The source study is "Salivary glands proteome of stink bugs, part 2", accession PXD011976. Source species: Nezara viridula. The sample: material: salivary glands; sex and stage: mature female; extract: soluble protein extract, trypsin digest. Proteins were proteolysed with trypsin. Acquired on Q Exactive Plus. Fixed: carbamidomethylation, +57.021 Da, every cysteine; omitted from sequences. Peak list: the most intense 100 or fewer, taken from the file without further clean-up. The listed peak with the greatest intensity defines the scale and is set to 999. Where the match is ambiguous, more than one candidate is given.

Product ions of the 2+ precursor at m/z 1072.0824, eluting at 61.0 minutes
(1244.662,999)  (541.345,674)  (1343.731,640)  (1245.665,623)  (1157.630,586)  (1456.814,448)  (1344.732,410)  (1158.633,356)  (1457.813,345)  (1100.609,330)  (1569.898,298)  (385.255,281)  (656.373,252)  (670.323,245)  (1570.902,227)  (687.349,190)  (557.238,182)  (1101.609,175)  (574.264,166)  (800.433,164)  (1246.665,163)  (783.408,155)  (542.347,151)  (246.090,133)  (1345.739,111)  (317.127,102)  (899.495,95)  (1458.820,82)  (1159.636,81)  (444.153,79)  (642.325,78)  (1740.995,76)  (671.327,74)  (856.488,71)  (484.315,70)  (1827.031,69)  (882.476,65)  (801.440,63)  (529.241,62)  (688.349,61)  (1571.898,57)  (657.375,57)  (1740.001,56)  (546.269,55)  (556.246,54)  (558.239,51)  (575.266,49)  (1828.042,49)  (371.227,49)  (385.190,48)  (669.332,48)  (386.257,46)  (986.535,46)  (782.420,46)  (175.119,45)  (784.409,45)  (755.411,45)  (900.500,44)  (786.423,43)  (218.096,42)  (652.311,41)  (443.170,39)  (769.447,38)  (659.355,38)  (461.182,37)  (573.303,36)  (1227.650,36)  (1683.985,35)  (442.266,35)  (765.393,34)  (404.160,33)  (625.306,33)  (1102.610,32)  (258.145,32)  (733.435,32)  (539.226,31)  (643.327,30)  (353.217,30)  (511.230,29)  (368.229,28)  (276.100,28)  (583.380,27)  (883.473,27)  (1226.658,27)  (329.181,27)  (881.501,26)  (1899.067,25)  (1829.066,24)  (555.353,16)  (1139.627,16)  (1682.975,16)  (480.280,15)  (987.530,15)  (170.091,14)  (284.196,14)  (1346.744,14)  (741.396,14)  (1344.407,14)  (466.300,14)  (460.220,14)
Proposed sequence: NMASGLLLVSGPFSLN(+0.98)GVPLR
Match confidence: confident
Next best: none
PTMs: deamidation on N16 | Formula: C96H159N25O28S | Theoretical neutral mass: 2142.1507 Da | Share of listed intensity explained: 91% | Cleavages seen: 15 of 20 | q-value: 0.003 | Protein's organism: Nezara viridula | Stretches of unproven order: N1-M2, P12-F13, S14-L15, G17-V18, P19-L20
Assignments:
175.12  y1
218.10  a2
246.09  b2
258.15  internal SGL
284.20  internal GLL
317.13  b3
329.18  internal ASGL
368.23  y3-17
371.23  internal SGLL
385.26  y3
386.26  y3 M+1
404.16  b4
443.17  b5-18
444.15  b5-17
461.18  b5
541.35  y5
542.35  y5 M+1
546.27  a6
557.24  b6-17
558.24  b6-17 M+1
574.26  b6
575.27  b6 M+1
656.37  y6
657.38  y6 M+1
659.36  a7
669.33  b7-18
670.32  b7-17
671.33  b7-17 M+1
687.35  b7
688.35  b7 M+1
782.42  b8-18
783.41  b8-17
784.41  b8-17 M+1
800.43  b8
801.44  b8 M+1
856.49  y8
882.48  b9-17
883.47  b9-17 M+1
899.50  b9
900.50  b9 M+1
986.54  b10
987.53  b10 M+1
1100.61  y10
1101.61  y10 M+1
1102.61  y10 M+2
1139.63  y11-18
1157.63  y11
1158.63  y11 M+1
1159.64  y11 M+2
1226.66  y12-18
1244.66  y12
1245.67  y12 M+1
1246.67  y12 M+2
1343.73  y13
1344.73  y13 M+1
1345.74  y13 M+2
1346.74  y13 M+3
1456.81  y14
1457.81  y14 M+1
1458.82  y14 M+2
1569.90  y15
1570.90  y15 M+1
1571.90  y15 M+2
1682.98  y16
1740.00  y17
1741.00  y17 M+1
1827.03  y18
1828.04  y18 M+1